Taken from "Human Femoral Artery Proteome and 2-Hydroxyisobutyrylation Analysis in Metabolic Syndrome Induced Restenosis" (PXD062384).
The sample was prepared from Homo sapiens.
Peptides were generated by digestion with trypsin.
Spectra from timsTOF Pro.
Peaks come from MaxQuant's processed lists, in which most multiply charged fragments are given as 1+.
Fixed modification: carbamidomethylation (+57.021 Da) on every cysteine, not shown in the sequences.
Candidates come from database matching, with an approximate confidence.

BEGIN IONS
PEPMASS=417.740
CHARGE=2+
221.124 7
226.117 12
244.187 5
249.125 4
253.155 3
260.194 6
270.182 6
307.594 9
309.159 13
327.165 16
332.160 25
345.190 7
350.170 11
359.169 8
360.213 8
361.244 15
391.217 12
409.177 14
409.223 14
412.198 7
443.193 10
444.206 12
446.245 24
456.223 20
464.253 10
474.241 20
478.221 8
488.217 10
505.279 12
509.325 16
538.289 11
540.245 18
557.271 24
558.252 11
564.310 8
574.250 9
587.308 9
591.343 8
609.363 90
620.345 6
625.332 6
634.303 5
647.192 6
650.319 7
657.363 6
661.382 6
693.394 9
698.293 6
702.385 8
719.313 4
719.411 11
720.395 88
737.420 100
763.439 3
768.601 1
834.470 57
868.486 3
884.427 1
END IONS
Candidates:
1. PQTFTLK (probable)
Modifications: none; Monoisotopic mass: 833.4647 Da; Explained intensity: 64%; Cleavages seen: 5 of 6; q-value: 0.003; Species: Homo sapiens
Explained peaks: 260.194 (y2), 361.244 (y3), 609.363 (y5), 737.420 (y6), 226.117 (b2), 327.165 (b3), 474.241 (b4), 591.343 (y5-H2O), 719.411 (y6-H2O), 720.395 (y6-NH3), 360.213 (y6-H2O++), 309.159 (b3-H2O), 456.223 (b4-H2O), 557.271 (b5-H2O), 558.252 (b5-NH3), 409.223 (precursor-NH3++), 834.470 (precursor), 249.125 (int TF), 332.160 (int TFT-H2O), 350.170 (int TFT)